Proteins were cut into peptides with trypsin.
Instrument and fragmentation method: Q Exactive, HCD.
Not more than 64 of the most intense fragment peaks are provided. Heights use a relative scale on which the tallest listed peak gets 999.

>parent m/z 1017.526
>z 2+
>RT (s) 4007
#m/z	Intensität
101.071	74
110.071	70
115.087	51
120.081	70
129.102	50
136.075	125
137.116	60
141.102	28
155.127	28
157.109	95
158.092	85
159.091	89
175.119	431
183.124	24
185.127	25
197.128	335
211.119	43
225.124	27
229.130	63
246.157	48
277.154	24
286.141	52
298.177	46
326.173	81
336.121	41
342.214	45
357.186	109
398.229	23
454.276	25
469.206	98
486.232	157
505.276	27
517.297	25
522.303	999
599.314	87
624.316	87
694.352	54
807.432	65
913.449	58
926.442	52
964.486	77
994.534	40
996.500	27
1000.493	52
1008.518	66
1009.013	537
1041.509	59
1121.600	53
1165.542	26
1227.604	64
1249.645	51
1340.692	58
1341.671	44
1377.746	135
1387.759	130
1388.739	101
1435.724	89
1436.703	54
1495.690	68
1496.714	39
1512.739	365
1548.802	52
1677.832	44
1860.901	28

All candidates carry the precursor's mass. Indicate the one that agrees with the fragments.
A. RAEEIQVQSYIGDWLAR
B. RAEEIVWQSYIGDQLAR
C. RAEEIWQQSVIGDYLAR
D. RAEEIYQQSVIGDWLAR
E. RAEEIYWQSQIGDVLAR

Answer: C (RAEEIWQQSVIGDYLAR). The number of matched b and y ions is 8 for A, 8 for B, 18 for C, 8 for D and 8 for E.

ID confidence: 99%
Assigned peaks: 101.071 is immonium Q; 136.075 is immonium Y; 157.109 is y1-H2O; 158.092 is y1-NH3; 159.091 is immonium W; 175.119 is y1; 185.127 is internal LA; 211.119 is b2-NH3; 229.130 is y2-NH3; 246.157 is y2; 277.154 is internal YL; 286.141 is internal IGD; 342.214 is y3-NH3; 357.186 is b3; 469.206 is b4-NH3; 486.232 is b4; 505.276 is y4-NH3; 522.303 is y4; 599.314 is b5; 694.352 is y6; 807.432 is y7; 913.449 is b7; 1008.518 is precursor-H2O++; 1009.013 is precursor-NH3++; 1041.509 is b8; 1121.600 is y10; 1227.604 is b10; 1249.645 is y11; 1340.692 is b11; 1435.724 is y12; 1495.690 is b13-NH3; 1512.739 is b13; 1548.802 is y13; 1677.832 is y14; 1860.901 is y16-NH3